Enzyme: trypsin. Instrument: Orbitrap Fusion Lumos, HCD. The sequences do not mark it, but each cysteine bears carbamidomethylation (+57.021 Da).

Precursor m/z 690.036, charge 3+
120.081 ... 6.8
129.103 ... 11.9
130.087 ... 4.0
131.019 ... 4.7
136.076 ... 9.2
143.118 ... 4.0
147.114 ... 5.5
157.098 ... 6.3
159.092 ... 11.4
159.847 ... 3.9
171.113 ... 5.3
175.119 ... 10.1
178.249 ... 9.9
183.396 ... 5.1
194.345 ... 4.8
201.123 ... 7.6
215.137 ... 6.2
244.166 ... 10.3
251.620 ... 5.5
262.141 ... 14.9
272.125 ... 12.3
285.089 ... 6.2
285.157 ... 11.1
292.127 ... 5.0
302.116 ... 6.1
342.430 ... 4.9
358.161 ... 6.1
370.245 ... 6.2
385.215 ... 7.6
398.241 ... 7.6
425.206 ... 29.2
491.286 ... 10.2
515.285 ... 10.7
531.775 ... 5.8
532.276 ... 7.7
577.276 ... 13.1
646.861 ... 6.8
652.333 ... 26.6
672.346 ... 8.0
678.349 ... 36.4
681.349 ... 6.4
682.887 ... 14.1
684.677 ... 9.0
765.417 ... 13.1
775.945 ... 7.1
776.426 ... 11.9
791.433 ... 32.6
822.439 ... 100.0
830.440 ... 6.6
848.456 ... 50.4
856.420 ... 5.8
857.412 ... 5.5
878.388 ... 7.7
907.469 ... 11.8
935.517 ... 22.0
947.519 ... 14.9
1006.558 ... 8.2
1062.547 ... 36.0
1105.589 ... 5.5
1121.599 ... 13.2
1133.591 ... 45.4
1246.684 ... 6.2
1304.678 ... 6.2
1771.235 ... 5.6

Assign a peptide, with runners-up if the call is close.
KGTDLYLGVDALGLNIYDK (secure, 99%)

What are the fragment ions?
| m/z | ion |
|---|---|
| 147.114 | y1 |
| 262.141 | y2 |
| 425.206 | y3 |
| 652.333 | y5 |
| 765.417 | y6 |
| 822.439 | y7 |
| 935.517 | y8 |
| 1006.558 | y9 |
| 1121.599 | y10 |
| 515.285 | b5 |
| 678.349 | b6 |
| 791.433 | b7 |
| 848.456 | b8 |
| 947.519 | b9 |
| 1062.547 | b10 |
| 531.775 | b10 2+ |
| 1133.591 | b11 |
| 1246.684 | b12 |
| 129.103 | y1-H2O |
| 130.087 | y1-NH3 |
| 830.440 | b8-H2O |
| 1105.589 | a11 |
| 143.118 | int. LG-CO |
| 157.098 | int. GV |
| 171.113 | int. LG |
| 272.125 | int. GVD |
| 285.157 | int. GLN |
| 398.241 | int. LGLN |
| 136.076 | Imm-Y |

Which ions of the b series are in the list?
b5, b6, b7, b8, b9, b10, b11 and b12.